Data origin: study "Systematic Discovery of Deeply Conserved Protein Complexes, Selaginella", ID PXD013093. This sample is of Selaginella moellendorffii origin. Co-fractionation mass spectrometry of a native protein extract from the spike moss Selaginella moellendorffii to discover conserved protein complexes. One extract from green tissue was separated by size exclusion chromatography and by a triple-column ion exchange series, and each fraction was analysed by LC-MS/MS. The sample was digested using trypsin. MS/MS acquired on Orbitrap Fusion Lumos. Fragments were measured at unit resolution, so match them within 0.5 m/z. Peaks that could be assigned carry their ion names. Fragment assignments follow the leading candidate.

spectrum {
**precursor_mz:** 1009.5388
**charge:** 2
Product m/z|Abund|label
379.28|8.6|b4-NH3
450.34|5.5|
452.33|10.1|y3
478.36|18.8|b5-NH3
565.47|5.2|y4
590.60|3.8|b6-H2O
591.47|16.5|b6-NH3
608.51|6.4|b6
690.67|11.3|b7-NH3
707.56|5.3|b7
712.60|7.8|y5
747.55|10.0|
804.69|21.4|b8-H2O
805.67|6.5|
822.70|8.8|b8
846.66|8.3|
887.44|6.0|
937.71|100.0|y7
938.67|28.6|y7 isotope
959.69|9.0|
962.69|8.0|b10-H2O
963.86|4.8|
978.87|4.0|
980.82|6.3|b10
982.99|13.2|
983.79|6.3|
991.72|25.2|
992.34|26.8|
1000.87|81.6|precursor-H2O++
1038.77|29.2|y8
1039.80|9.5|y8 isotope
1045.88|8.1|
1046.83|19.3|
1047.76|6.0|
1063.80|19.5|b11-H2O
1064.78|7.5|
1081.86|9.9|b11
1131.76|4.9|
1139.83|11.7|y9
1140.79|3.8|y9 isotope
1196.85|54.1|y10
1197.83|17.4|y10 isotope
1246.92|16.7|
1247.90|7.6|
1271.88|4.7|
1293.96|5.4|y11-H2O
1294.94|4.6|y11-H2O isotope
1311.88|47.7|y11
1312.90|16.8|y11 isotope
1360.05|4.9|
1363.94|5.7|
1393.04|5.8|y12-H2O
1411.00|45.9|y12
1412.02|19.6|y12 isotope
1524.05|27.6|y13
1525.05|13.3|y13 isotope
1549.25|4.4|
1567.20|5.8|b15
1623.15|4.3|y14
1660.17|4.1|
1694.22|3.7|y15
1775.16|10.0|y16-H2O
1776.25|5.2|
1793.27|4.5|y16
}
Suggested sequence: QPVAVIVDGTTPQFINYR - 99%
PTMs: none; Theoretical neutral mass: 2017.0633 Da; Matched intensity: 76%; Backbone bonds with an ion: 13 of 17; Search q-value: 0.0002; Neutral mass: 2017.063 Da; Residues whose order the peaks leave open: Q1-P2, P12-Q13, N16-R18